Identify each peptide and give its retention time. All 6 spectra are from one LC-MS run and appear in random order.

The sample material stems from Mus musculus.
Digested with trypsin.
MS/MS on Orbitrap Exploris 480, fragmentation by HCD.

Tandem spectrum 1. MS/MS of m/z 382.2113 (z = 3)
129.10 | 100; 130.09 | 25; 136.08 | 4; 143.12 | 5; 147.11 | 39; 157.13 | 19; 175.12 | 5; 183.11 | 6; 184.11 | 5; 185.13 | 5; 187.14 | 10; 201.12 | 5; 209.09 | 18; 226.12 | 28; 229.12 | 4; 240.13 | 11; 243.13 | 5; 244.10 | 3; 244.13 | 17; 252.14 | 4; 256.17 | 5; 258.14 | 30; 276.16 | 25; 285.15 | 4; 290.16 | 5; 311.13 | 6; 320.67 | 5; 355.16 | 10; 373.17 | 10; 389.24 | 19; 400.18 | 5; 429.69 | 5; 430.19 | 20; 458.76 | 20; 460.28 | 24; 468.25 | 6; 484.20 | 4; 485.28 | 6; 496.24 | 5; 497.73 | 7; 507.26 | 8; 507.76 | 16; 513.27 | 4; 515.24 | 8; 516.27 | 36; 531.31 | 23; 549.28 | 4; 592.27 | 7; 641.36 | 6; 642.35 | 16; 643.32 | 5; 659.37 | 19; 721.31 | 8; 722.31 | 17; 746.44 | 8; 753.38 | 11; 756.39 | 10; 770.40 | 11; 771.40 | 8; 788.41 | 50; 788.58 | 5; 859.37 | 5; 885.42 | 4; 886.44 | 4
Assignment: LDKEQAALEK (99%)
Ions assigned: 129.10 is y1-H2O+, 788.41 is y7+, 147.11 is y1+, 516.27 is y9++, 258.14 is y2-H2O+, 130.09 is y1-NH3+, 276.16 is y2+, 460.28 is y4+, 531.31 is y5+, 458.76 is y8++, 157.13 is int(AL-CO), 389.24 is y3+, 659.37 is y6+, 244.13 is int(DK), 642.35 is y6-NH3+, 507.76 is y9-NH3++, 770.40 is y7-H2O+, 355.16 is int(DKE-H2O), 756.39 is b7+, 373.17 is int(DKE), 507.26 is y9-H2O++, 468.25 is b4-H2O+, 641.36 is y6-H2O+, 400.18 is int(EQAA), 185.13 is int(AL), 243.13 is int(LE), 201.12 is a2+, 256.17 is int(AAL), 229.12 is b2+
Eluted at 30.6 min

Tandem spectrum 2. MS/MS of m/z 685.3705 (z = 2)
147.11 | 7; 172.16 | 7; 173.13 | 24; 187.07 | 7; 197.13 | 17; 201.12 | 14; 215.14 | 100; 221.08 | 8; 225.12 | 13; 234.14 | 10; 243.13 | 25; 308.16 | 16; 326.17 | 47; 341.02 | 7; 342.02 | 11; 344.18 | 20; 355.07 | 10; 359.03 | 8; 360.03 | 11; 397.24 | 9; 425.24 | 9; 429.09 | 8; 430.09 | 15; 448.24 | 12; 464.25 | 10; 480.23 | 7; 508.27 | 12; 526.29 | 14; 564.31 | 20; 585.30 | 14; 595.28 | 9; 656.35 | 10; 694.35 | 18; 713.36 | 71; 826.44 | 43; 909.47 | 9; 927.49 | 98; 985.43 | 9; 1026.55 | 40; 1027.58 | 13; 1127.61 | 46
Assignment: EITVTLGAHDVSK (99%)
Ions assigned: 215.14 is a2+, 927.49 is y9+, 713.36 is y7+, 326.17 is b3-H2O+, 1127.61 is y11+, 826.44 is y8+, 1026.55 is y10+, 243.13 is b2+, 173.13 is int(TV-CO), 344.18 is b3+, 564.31 is y11++, 201.12 is int(TV), 585.30 is y5+, 526.29 is b5-H2O+, 225.12 is b2-H2O+, 448.24 is y4+, 656.35 is y6+, 234.14 is y2+, 464.25 is y9++, 425.24 is b4-H2O+, 909.47 is y9-H2O+, 147.11 is y1+
Eluted at 61.3 min

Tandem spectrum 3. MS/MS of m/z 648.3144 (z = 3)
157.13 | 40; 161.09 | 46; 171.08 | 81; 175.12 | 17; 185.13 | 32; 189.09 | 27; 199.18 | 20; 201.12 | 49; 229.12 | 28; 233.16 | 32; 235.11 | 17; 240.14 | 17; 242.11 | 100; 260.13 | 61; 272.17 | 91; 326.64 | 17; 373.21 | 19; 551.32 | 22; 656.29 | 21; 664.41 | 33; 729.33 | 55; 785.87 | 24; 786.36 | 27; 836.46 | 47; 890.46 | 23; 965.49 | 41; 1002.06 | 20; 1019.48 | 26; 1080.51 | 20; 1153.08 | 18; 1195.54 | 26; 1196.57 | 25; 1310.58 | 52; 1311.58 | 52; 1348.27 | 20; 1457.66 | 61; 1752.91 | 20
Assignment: STAIIFDDDEGDLFKEK (99%)
Ions assigned: 242.11 is b3-H2O+, 171.08 is b2-H2O+, 260.13 is b3+, 1457.66 is y12+, 729.33 is y12++, 1311.58 is y11+ isotope, 1310.58 is y11+, 201.12 is int(DL-CO), 836.46 is y7+, 161.09 is a2+, 965.49 is y8+, 157.13 is int(AI-CO), 664.41 is y5+, 185.13 is int(AI), 229.12 is int(DL), 189.09 is b2+, 1195.54 is y10+, 785.87 is y13++, 551.32 is y4+, 1080.51 is y9+, 373.21 is b4+
Eluted at 98.3 min

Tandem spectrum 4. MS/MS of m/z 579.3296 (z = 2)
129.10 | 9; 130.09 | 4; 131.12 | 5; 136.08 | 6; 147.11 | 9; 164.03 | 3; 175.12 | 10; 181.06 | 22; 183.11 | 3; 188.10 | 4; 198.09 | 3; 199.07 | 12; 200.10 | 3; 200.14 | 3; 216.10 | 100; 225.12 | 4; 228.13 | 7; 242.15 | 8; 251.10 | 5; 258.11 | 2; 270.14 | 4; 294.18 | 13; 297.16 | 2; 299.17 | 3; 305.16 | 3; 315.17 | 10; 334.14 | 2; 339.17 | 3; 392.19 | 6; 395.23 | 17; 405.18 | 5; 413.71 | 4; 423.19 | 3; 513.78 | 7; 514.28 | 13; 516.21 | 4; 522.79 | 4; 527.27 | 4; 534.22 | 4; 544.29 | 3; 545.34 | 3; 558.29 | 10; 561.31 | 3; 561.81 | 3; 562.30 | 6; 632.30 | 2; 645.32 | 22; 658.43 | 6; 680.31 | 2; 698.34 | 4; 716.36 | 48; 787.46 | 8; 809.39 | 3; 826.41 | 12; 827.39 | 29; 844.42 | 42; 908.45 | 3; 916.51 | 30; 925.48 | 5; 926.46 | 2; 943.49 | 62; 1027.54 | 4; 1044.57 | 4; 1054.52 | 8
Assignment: IQEELEKLR (99%)
Ions assigned: 916.51 is y7+, 514.28 is y8-NH3++, 175.12 is y1+, 787.46 is y6+, 242.15 is b2+, 513.78 is y8-H2O++, 658.43 is y5+, 1027.54 is y8-NH3+, 1044.57 is y8+, 225.12 is b2-NH3+, 522.79 is y8++, 545.34 is y4+
Likely interfering peptide: SQVQASYTFK/2 at m/z 579.79, with 147.11 is y1+, 216.10 is b2+, 294.18 is y2+, 315.17 is b3+, 395.23 is y3+, 558.29 is y4+, 645.32 is y5+, 716.36 is y6+, 844.42 is y7+, 943.49 is y8+
Eluted at 52.8 min

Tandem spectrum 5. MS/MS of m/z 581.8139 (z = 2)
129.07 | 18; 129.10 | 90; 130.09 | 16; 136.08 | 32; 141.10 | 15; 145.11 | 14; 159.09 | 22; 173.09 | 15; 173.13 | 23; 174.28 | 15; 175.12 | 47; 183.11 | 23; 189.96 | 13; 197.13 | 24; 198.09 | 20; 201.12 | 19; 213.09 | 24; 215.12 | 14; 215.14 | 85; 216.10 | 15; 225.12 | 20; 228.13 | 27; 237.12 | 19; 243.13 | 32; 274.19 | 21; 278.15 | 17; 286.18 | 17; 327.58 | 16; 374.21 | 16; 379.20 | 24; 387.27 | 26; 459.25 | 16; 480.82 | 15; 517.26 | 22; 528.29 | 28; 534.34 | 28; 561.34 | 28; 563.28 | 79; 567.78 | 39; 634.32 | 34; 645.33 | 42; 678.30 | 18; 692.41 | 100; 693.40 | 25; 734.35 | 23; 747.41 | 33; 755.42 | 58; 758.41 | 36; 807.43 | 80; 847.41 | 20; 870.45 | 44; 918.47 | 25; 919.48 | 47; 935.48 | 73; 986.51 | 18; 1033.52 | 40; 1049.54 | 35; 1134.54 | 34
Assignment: INQDGTFLVR (99%)
Ions assigned: 692.41 is y6+, 807.43 is y7+, 175.12 is y1+, 1049.54 is y9+, 534.34 is y4+, 228.13 is b2+, 387.27 is y3+, 918.47 is y8-NH3+, 274.19 is y2+, 459.25 is y8-H2O++
Eluted at 67.9 min

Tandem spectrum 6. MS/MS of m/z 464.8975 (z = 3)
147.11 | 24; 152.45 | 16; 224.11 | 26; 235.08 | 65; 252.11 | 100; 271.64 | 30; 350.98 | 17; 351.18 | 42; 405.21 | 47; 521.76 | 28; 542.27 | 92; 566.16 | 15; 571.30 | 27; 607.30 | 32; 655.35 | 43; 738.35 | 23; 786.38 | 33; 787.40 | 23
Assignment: NHVAGQMLHGGGSK (99%)
Ions assigned: 252.11 is b2+, 542.27 is y6+, 235.08 is b2-NH3+, 405.21 is y5+, 655.35 is y7+, 351.18 is b3+, 786.38 is y8+, 607.30 is b6+, 271.64 is y6++, 521.76 is y11++, 571.30 is y12++, 224.11 is a2+, 147.11 is y1+
Eluted at 26.6 min